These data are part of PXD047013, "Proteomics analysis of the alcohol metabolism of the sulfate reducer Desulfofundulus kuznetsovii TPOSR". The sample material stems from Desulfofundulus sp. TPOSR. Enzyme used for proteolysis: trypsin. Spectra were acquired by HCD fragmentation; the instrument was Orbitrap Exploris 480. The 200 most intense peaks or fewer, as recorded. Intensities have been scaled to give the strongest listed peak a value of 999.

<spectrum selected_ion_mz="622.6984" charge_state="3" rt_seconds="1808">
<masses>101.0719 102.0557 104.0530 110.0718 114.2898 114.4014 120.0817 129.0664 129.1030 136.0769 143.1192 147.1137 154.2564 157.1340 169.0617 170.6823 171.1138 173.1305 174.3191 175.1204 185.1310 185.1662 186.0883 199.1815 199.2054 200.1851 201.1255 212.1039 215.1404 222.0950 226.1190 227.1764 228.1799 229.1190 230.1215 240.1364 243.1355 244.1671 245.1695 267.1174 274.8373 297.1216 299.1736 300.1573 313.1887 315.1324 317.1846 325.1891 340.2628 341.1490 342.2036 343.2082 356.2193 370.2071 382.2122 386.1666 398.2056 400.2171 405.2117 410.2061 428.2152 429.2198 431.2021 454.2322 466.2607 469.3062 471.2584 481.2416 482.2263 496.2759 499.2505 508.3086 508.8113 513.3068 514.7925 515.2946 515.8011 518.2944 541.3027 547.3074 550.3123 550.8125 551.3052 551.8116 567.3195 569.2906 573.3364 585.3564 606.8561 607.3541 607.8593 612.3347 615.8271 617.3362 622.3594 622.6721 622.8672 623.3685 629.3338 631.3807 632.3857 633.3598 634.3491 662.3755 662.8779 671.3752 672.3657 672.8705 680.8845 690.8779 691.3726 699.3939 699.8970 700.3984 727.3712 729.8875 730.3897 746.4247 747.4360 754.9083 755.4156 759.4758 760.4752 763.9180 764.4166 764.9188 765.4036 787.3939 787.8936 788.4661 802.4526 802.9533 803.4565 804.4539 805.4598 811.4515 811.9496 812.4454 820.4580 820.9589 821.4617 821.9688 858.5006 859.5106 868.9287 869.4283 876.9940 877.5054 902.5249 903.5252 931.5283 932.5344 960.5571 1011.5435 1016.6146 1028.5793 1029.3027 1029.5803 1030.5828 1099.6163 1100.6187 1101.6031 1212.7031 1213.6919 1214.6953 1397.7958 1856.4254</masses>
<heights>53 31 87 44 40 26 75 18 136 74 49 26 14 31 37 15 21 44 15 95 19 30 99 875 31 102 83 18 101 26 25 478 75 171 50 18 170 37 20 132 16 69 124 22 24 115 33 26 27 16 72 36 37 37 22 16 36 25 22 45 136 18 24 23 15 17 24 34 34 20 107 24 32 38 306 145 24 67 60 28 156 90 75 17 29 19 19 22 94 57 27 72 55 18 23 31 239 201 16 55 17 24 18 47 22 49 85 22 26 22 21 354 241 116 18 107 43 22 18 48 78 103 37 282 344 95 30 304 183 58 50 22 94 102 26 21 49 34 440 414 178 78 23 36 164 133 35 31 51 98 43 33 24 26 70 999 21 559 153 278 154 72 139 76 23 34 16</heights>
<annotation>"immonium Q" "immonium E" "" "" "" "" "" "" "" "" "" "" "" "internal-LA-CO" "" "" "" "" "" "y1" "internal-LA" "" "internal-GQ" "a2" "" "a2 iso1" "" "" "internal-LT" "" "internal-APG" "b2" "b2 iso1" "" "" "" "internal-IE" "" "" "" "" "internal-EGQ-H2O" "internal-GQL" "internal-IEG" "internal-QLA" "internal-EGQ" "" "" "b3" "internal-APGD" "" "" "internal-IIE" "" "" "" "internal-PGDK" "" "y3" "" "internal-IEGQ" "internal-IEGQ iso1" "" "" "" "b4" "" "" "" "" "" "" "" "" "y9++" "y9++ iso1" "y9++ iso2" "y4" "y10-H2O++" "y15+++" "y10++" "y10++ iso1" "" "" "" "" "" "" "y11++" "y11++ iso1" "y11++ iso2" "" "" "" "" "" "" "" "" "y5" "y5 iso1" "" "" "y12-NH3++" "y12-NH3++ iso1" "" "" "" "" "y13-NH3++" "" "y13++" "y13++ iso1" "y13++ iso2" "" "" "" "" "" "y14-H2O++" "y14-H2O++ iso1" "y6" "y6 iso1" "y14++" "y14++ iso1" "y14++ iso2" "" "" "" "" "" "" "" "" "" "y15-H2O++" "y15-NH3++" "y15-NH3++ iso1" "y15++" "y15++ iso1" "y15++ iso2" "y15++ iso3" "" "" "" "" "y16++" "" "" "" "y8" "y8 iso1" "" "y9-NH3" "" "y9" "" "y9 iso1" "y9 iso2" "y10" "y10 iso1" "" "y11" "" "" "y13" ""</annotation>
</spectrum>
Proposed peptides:
  LIIEGQLAPGDKLLTER | 0.99
Modified residues: none; Formula: C83H144N22O26; Calculated monoisotopic mass: 1865.0622 Da; Intensity explained: 65%; Bonds covered: 13 of 16; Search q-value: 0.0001; Precursor neutral mass: 1865.073 Da